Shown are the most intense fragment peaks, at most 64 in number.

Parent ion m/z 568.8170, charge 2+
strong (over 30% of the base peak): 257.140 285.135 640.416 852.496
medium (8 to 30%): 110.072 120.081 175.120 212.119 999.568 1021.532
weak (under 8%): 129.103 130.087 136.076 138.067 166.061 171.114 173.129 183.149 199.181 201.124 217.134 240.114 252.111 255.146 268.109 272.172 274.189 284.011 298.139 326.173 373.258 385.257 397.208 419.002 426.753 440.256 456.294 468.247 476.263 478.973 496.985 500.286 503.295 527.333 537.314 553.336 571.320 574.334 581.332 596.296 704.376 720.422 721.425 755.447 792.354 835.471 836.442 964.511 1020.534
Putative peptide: HFPDLAALPR, probability 99%
Mods: none
Calculated monoisotopic mass: 1135.6138 Da
Mass error: +4.9 ppm
Source protein: Transforming growth factor beta activator LRRC32 (LRRC32, Q14392)
Protein positions: 257-266
Species: Homo sapiens
Stretches of unproven order: none
Interpreted peaks: y1 = 175.120, y2 = 272.172, y3 = 385.257, y4 = 456.294, y5 = 527.333, y6 = 640.416, y7 = 755.447, y8 = 852.496, y8++ = 426.753, y9 = 999.568, y9++ = 500.286, b2 = 285.135, y2-NH3 = 255.146, y8-NH3 = 835.471, a2 = 257.140, internal PDL = 326.173, internal PDLA = 397.208, internal PDLAA = 468.247, internal PDLAAL = 581.332, H immonium = 110.072, F immonium = 120.081

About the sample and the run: Sample source (organism): Homo sapiens. These are HCD spectra.